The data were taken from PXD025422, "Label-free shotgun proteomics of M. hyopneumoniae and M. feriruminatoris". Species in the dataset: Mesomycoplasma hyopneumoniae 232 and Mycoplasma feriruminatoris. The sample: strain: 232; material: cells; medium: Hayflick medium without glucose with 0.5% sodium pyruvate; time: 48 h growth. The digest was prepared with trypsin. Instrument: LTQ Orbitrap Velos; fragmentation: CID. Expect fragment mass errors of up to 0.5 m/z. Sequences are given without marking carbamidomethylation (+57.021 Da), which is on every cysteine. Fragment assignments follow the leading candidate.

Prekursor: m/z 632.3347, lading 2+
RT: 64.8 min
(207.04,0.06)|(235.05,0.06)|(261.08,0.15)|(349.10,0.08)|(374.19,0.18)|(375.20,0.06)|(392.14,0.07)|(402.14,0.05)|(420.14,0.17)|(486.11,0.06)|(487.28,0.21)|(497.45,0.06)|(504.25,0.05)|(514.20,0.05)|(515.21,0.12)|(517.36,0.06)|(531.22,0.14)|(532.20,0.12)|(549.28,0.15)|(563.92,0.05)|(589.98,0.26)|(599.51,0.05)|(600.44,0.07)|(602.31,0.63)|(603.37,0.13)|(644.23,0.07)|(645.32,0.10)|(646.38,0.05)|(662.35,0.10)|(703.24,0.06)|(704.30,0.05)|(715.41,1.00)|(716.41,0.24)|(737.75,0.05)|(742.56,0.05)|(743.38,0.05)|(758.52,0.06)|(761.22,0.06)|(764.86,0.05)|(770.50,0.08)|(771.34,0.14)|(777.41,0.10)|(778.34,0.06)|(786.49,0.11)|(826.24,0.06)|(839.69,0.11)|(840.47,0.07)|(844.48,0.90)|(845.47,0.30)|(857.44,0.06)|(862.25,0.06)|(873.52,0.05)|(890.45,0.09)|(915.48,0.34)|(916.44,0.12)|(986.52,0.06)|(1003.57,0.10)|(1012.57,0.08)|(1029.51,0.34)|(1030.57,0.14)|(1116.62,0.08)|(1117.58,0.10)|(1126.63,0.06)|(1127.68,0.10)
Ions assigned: 261.08 -> y2 +NK, 374.19 -> y3 +I, 487.28 -> y4 +I, 602.31 -> y5 +D, 715.41 -> y6 +I, 844.48 -> y7 +E, 915.48 -> y8 +A, 1029.51 -> y9 +N, 515.21 -> y9++, 1116.62 -> y10 +S, 235.05 -> b2 +FS, 349.10 -> b3 +N, 420.14 -> b4 +A, 549.28 -> b5 +E, 662.35 -> b6 +I, 777.41 -> b7 +D, 890.45 -> b8 +I, 1003.57 -> b9 +I, 1117.58 -> b10 +N, 1012.57 -> y9-NH3, 402.14 -> b4-H2O, 531.22 -> b5-H2O, 644.23 -> b6-H2O, 645.32 -> b6-NH3, 986.52 -> b9-NH3, 207.04 -> a2, 392.14 -> a4, 375.20 -> y3 M+1, 603.37 -> y5 M+1, 646.38 -> b6-NH3 M+1, 716.41 -> y6 M+1, 778.34 -> b7 M+1, 845.47 -> y7 M+1, 916.44 -> y8 M+1, 1030.57 -> y9 M+1
Rank 1: FSNAEIDIINK - 0.99
Modified residues: none | Calculated mass: 1262.6507 Da | Precursor mass error: +3.3 ppm | Backbone bonds with an ion: 10 of 10 | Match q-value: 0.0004 | Species: Mesomycoplasma hyopneumoniae | Precursor neutral mass: 1262.655 Da | Residues whose order the peaks leave open: none